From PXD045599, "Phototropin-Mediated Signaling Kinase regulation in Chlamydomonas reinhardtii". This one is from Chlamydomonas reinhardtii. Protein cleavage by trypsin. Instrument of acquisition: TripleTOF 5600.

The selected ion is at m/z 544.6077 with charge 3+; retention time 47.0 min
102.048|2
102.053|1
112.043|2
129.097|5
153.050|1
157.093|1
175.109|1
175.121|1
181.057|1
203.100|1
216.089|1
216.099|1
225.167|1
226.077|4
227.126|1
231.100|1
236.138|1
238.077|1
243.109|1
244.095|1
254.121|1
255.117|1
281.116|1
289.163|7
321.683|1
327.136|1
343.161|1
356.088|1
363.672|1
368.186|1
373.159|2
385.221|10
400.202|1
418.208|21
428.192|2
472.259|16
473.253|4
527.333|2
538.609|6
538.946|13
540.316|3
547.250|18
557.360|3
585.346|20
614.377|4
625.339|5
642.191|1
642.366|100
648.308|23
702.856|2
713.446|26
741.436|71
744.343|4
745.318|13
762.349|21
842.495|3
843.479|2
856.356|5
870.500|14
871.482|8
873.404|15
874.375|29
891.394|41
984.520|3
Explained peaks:
y1 +R: 175.121
y2 +N: 289.163
y3 +E: 418.208
y4 +E: 547.250
y5 +T: 648.308
y6 +N: 762.349
y7 +E: 891.394
b3 +RLD: 385.221
b4 +S: 472.259
b5 +I: 585.346
b6 +G: 642.366
b6++: 321.683
b7 +V: 741.436
b9 +EN: 984.520
y3-H2O: 400.202
y6-H2O: 744.343
y6-NH3: 745.318
y6-NH3++: 373.159
y7-NH3: 874.375
b6-NH3: 625.339
p-H2O+++: 538.609
p-NH3+++: 538.946
int(NT): 216.099
int(TE): 231.100
int(EN): 244.095
Proposed peptide: RLDSIGVENTEENR
Certainty: very high, 99%
Could also be: none
Molecular formula: C65H110N22O27
Precursor mass error: +6.2 ppm
Bonds covered: 11 of 13
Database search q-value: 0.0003
From protein: Fructose-bisphosphate aldolase 1, chloroplastic (ALDCHL, Q42690)
Species: Chlamydomonas reinhardtii
Stretches of unproven order: R1-D3